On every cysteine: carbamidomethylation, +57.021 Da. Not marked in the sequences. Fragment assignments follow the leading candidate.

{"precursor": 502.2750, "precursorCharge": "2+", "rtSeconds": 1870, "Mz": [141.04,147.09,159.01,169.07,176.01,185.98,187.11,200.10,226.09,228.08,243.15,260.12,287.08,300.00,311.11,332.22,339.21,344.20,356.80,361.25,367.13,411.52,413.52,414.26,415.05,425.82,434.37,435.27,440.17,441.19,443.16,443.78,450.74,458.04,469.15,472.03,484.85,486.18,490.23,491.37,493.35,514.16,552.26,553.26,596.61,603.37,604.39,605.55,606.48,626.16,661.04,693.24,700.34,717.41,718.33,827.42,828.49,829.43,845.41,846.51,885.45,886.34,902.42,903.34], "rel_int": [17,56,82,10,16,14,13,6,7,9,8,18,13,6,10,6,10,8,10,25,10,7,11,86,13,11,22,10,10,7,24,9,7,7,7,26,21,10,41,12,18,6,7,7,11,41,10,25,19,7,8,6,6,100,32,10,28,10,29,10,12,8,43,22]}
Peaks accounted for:
147.09 y1
260.12 y2
361.25 y3
490.23 y4
603.37 y5
717.41 y6
845.41 y7
902.42 y8
159.01 b2
287.08 b3
514.16 b5
243.15 y2-NH3
344.20 y3-NH3
700.34 y6-NH3
827.42 y7-H2O
414.26 y7-H2O^2
885.45 y8-NH3
141.04 b2-H2O
626.16 b6-NH3
486.18 a5
493.35 p-H2O^2
491.37 y4 13C
604.39 y5 13C
718.33 y6 13C
846.51 y7 13C
886.34 y8-NH3 13C
903.34 y8 13C
Proposed peptide: TGQNLETIK [99%]
Error: +0.9 ppm
Measured neutral mass: 1002.535 Da

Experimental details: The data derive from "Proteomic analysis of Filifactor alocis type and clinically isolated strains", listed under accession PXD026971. Source organism: Filifactor alocis. Sample details: material: cells; medium: fastidious anaerobe agar; time: 3 days; extract: tryptic digest (PreOmics iST). The proteins had been digested by trypsin. Measured on Orbitrap Fusion (HCD). Fragments were measured at unit resolution, so match them within 0.5 m/z.